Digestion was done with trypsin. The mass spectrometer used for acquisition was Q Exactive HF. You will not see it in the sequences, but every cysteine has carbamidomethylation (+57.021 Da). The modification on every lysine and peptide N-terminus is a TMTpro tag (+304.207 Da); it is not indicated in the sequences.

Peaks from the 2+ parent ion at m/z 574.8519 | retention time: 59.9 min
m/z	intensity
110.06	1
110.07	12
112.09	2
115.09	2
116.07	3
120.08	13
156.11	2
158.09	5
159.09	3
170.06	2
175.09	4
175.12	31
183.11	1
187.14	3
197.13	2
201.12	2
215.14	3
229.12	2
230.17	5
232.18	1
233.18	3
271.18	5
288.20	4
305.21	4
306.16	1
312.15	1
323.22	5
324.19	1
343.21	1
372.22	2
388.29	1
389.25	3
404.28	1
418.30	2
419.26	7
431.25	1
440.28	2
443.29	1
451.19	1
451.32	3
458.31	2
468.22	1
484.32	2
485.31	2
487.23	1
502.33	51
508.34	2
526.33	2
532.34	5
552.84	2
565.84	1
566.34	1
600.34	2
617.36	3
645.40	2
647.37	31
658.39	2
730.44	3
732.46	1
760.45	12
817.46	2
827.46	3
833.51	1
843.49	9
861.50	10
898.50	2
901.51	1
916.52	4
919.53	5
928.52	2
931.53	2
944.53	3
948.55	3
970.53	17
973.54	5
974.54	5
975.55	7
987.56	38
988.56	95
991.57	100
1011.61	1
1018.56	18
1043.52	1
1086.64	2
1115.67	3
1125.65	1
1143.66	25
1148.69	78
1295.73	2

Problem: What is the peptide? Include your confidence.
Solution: NIDLTLR
Conf.: 0.99

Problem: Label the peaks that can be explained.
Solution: 112.09 = immonium R-NH3, 158.09 = y1-NH3+, 175.12 = y1+, 271.18 = y2-NH3+, 288.20 = y2+, 305.21 = whole tag, 372.22 = y3-NH3+, 389.25 = y3+, 419.26 = b1+, 484.32 = y4-H2O+, 485.31 = y4-NH3+, 502.33 = y4+, 532.34 = b2+, 565.84 = precursor-H2O++, 566.34 = precursor-NH3++, 600.34 = y5-NH3+, 617.36 = y5+, 647.37 = b3+, 730.44 = y6+, 732.46 = a4+, 760.45 = b4+, 833.51 = a5+, 843.49 = b5-H2O+, 861.50 = b5+, 1148.69 = precursor+

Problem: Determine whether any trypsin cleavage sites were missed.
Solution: Zero.

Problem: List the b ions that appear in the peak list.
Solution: b1, b2, b3, b4 and b5.